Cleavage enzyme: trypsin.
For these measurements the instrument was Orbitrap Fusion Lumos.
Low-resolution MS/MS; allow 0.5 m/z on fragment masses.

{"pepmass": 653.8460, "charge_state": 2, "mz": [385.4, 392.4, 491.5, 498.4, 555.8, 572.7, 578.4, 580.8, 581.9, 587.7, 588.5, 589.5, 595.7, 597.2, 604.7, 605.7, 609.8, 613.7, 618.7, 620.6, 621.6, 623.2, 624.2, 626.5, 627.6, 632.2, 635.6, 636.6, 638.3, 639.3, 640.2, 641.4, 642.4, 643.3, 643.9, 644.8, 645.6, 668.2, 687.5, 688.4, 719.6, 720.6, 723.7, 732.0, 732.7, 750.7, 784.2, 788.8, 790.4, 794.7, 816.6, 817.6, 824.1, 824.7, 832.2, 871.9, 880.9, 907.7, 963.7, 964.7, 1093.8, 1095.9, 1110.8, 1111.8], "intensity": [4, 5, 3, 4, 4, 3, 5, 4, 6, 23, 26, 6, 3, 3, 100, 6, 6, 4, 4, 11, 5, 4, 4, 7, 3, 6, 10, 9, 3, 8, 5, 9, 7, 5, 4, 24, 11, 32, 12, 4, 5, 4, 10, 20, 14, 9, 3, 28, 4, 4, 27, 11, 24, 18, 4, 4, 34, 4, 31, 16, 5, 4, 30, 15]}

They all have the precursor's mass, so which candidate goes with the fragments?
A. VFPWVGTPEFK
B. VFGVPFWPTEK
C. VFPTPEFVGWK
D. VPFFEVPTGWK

D fits best.

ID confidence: confident, 99%
Fragment ions: 588.5 [y5]; 589.5 [y5 isotope]; 604.7 [y10 2+]; 620.6 [b5]; 621.6 [b5 isotope]; 644.8 [parent-H2O 2+]; 687.5 [y6]; 688.4 [y6 isotope]; 719.6 [b6]; 816.6 [y7 or b7]; 963.7 [y8]; 964.7 [y8 isotope]; 1110.8 [y9]; 1111.8 [y9 isotope]